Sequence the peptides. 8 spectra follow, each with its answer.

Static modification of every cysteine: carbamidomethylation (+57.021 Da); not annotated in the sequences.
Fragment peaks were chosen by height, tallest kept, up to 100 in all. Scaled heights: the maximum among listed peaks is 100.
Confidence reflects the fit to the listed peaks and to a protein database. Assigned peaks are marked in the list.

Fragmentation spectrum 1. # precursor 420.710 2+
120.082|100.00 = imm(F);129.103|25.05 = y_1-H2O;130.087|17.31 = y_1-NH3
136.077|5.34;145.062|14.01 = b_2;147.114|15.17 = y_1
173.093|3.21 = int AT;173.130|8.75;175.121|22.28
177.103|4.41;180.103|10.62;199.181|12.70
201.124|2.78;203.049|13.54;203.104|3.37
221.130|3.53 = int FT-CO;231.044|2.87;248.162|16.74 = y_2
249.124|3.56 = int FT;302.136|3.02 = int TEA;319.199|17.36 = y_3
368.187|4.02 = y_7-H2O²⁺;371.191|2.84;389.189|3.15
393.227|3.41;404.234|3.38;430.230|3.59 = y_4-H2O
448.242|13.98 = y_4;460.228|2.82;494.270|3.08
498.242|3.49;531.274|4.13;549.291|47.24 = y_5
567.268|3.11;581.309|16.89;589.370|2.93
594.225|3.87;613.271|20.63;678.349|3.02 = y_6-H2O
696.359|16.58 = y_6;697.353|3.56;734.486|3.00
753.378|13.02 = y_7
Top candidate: SGFTEATK
How sure: 0.99
Modified residues: none | Formula: C36H57N9O14 | Backbone bonds with an ion: 7 of 7 | Observed mass: 839.405 Da

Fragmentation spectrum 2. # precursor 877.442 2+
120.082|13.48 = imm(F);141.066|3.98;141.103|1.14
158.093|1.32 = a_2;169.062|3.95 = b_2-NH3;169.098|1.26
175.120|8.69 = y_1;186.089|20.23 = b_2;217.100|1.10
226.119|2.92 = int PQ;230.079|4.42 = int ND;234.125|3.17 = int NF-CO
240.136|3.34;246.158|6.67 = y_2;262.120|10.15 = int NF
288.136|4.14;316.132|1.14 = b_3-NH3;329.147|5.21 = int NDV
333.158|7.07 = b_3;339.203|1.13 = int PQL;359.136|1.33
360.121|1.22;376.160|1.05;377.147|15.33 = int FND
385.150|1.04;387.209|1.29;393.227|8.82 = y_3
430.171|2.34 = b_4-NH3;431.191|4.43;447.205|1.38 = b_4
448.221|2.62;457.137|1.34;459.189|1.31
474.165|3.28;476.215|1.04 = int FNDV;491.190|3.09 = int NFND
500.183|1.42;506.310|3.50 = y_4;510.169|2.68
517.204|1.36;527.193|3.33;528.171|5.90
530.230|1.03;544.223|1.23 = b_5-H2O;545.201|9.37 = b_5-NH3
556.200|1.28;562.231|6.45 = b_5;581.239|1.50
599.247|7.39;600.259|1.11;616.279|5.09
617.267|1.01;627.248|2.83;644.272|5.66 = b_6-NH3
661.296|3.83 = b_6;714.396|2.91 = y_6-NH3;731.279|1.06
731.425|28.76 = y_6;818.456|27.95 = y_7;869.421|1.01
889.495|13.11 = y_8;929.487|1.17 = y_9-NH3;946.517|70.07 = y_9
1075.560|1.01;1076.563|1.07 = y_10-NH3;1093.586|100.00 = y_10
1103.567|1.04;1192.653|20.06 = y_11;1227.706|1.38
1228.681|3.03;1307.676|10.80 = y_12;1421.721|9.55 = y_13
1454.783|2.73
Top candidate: ANFNDVFGASPQLFAR
How sure: 0.99
Modified residues: none | Formula: C80H116N22O23 | Backbone bonds with an ion: 13 of 15 | Observed mass: 1752.869 Da

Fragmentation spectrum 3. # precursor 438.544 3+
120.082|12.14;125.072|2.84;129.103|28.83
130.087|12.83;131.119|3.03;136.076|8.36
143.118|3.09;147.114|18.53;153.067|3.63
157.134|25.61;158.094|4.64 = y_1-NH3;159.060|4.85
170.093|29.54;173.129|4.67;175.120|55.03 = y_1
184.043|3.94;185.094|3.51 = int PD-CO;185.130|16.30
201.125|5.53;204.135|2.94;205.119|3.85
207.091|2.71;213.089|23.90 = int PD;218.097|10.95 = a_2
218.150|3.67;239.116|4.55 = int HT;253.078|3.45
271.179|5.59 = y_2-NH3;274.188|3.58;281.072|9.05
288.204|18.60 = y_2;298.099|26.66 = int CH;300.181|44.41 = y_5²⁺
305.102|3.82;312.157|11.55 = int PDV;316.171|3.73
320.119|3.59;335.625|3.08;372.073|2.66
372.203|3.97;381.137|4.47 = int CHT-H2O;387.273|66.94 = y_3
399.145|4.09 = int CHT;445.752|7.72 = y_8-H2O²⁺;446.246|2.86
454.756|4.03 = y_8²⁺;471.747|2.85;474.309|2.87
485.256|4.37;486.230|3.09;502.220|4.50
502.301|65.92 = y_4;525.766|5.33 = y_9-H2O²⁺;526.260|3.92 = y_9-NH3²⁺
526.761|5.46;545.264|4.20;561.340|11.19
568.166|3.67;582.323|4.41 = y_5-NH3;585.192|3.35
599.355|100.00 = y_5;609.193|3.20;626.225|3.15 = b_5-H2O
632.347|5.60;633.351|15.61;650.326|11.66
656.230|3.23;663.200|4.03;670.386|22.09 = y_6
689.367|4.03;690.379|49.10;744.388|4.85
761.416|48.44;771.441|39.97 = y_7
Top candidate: NMCHTAPDVLR
How sure: 0.99
Modified residues: only the fixed ones | Formula: C53H88N18O17S2 | Backbone bonds with an ion: 8 of 10 | Observed mass: 1312.610 Da

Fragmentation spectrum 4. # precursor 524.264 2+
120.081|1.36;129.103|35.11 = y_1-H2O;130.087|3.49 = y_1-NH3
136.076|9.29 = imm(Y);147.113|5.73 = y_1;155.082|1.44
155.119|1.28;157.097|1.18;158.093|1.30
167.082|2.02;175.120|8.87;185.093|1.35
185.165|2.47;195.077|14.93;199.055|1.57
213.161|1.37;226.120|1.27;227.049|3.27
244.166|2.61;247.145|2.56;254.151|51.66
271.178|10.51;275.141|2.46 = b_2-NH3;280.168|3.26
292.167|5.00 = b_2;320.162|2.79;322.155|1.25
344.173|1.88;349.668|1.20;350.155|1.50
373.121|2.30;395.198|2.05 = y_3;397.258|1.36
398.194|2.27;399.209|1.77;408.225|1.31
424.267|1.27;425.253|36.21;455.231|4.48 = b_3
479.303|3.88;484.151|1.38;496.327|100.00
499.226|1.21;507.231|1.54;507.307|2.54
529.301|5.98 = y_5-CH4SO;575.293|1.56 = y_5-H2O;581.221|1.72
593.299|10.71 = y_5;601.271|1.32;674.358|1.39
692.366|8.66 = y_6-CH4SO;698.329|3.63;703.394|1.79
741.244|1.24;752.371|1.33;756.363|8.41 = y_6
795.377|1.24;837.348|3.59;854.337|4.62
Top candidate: YKYPTM(+15.99)TK
How sure: 0.90
Modified residues: oxidation on M6 | Formula: C48H74N10O14S | Backbone bonds with an ion: 4 of 7 | Protein: ABC transporter E family member 2 (ABCE2, Q8LPJ4) | Observed mass: 1046.513 Da

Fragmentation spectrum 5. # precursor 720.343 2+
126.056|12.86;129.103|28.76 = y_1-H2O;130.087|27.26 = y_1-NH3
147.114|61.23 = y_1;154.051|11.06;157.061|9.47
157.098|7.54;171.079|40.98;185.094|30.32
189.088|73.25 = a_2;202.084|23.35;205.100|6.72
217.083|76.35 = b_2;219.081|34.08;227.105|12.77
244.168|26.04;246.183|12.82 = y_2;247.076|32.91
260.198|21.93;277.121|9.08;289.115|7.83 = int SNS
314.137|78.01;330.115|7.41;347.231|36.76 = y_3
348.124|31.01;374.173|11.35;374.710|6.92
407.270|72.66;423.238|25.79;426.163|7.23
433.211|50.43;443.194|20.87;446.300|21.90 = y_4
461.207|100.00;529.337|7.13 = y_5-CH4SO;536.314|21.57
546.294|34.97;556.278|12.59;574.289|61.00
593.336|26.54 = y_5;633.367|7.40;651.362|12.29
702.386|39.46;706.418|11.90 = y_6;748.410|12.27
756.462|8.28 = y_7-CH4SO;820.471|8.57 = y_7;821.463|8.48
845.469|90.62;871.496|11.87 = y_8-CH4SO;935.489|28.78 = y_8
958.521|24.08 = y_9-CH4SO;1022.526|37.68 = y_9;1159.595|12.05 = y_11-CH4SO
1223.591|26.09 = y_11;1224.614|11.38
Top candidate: SESNSDNLM(+15.99)VTVK
How sure: 0.99
Modified residues: oxidation on M9 | Formula: C57H98N16O25S | Backbone bonds with an ion: 10 of 12 | Observed mass: 1438.671 Da

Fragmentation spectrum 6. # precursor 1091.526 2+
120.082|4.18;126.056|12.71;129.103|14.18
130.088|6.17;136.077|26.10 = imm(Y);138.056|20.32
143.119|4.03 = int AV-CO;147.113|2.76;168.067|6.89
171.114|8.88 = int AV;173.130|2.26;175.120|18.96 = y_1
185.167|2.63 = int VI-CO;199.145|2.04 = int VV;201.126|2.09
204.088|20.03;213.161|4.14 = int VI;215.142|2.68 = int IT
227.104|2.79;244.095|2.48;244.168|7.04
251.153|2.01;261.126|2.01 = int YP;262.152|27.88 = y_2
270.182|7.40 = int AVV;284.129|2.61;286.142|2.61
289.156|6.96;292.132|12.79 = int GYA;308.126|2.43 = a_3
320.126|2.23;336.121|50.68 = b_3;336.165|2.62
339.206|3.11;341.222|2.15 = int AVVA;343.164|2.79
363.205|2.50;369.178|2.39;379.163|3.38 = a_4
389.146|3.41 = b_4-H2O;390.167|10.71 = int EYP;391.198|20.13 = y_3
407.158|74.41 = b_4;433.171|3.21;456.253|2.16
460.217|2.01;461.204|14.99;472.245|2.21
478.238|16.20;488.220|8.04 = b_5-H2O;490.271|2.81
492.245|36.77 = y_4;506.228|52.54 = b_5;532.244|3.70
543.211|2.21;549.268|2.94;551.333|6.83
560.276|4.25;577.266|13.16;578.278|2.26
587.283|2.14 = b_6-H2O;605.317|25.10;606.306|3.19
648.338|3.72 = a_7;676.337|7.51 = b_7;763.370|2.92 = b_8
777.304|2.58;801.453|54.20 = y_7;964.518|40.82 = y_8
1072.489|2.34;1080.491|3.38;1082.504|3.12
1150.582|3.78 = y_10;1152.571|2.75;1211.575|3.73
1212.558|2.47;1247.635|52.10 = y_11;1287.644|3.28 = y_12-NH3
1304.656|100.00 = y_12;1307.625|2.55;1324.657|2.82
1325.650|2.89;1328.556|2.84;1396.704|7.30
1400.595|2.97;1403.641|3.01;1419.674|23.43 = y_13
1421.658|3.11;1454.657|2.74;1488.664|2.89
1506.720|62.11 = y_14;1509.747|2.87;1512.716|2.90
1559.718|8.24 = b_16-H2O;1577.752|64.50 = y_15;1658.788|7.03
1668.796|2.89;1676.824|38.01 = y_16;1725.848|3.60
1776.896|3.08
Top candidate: DGYAVVASDGPGEYPVITESR
How sure: 0.99
Modified residues: none | Formula: C95H144N24O35 | Backbone bonds with an ion: 15 of 20 | Observed mass: 2181.037 Da

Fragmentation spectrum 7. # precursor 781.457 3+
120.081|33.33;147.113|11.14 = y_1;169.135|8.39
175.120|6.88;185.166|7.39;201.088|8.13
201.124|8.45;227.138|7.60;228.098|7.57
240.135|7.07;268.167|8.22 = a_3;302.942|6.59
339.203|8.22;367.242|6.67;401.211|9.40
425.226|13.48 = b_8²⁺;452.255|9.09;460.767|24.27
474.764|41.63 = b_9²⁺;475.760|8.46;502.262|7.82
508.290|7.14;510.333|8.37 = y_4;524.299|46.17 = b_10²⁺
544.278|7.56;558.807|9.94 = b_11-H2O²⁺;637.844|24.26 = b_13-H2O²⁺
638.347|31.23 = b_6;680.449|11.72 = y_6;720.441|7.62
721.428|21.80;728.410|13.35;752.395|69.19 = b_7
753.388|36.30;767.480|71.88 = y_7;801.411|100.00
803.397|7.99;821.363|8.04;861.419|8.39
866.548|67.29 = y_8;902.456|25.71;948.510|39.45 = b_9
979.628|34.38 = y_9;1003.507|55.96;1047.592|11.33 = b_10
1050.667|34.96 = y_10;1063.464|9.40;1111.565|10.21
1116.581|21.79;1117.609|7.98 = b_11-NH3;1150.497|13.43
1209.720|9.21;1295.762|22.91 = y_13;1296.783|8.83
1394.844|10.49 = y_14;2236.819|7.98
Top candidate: (-17.03)-QAIVDKNPVVSSAALVSGLHLLK
How sure: 0.99
Modified residues: cyclisation to pyroglutamate on the N-terminus | Formula: C106H180N28O31 | Backbone bonds with an ion: 12 of 22 | Protein: Coatomer subunit gamma (At4g34450, Q0WW26) | Observed mass: 2341.349 Da

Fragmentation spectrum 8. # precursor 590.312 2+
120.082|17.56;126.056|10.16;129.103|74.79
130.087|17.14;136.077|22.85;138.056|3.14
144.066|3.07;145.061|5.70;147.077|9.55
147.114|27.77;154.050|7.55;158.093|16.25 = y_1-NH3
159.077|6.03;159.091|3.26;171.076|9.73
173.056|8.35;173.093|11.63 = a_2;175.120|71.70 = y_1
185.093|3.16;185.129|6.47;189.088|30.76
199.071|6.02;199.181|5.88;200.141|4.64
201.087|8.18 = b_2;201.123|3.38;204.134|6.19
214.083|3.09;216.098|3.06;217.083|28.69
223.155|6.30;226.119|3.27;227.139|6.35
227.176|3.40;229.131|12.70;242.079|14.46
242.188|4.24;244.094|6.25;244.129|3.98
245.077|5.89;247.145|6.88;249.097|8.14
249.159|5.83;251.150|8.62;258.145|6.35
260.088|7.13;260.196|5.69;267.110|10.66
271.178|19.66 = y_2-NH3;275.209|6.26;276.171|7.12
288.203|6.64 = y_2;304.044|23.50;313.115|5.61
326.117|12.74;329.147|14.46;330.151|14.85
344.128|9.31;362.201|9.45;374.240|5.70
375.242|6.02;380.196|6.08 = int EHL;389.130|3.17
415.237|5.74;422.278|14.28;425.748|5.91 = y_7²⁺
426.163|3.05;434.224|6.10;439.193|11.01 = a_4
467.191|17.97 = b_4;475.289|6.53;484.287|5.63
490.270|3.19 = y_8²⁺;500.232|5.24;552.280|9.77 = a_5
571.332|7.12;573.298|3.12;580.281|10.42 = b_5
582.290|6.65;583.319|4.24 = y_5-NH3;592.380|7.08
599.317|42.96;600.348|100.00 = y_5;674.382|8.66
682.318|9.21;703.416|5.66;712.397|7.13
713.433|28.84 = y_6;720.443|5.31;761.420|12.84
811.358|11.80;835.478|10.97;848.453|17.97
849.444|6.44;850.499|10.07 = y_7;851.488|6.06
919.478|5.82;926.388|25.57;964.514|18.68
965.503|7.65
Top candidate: AEEHLPNTLR
How sure: 0.99
Modified residues: none | Formula: C50H82N16O17 | Backbone bonds with an ion: 6 of 9 | Observed mass: 1178.609 Da

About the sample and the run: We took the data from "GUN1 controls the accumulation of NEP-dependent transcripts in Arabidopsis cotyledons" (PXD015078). Species: Arabidopsis thaliana. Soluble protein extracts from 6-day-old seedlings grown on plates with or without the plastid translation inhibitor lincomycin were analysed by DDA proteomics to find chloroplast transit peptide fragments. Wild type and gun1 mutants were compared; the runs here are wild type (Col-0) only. Cleaved with trypsin. The spectra were recorded on Q Exactive.